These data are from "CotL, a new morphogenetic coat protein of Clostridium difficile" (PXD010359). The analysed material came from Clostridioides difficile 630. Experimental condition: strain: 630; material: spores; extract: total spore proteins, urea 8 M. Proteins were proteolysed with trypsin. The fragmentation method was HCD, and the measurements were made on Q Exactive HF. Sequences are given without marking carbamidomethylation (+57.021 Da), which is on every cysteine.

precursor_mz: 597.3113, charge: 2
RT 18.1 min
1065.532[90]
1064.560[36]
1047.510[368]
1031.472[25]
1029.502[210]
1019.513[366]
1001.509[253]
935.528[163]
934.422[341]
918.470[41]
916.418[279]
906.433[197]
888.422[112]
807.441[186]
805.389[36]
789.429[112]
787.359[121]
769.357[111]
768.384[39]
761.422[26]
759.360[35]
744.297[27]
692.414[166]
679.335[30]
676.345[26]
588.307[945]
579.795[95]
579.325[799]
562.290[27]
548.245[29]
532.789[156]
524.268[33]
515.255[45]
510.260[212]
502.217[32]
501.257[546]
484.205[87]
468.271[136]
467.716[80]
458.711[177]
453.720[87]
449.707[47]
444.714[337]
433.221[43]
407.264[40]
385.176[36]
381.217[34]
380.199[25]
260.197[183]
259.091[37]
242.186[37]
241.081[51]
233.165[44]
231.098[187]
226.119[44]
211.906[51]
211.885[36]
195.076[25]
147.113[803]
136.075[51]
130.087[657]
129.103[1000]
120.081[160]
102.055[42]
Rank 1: EEKDREFIK - 99%
Mods: none; Calculated mass: 1192.6088 Da; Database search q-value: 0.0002; Taxon: Clostridioides difficile; Measured neutral mass: 1192.608 Da
Labelled peaks: 147.113 y1+, 260.197 y2+, 407.264 y3+, 692.414 y5+, 807.441 y6+, 935.528 y7+, 468.271 y7++, 1064.560 y8+, 532.789 y8++, 259.091 b2+, 502.217 b4+, 787.359 b6+, 934.422 b7+, 467.716 b7++, 1047.510 b8+, 524.268 b8++, 129.103 y1-H2O+, 130.087 y1-NH3+, 242.186 y2-H2O+, 789.429 y6-H2O+, 241.081 b2-H2O+, 484.205 b4-H2O+, 769.357 b6-H2O+, 385.176 b6-H2O++, 916.418 b7-H2O+, 458.711 b7-H2O++, 1029.502 b8-H2O+, 515.255 b8-H2O++, 102.055 a1+, 231.098 a2+, 759.360 a6+, 906.433 a7+, 1019.513 a8+, 588.307 parent-H2O++, 433.221 internal REF, 548.245 internal DREF, 120.081 immonium F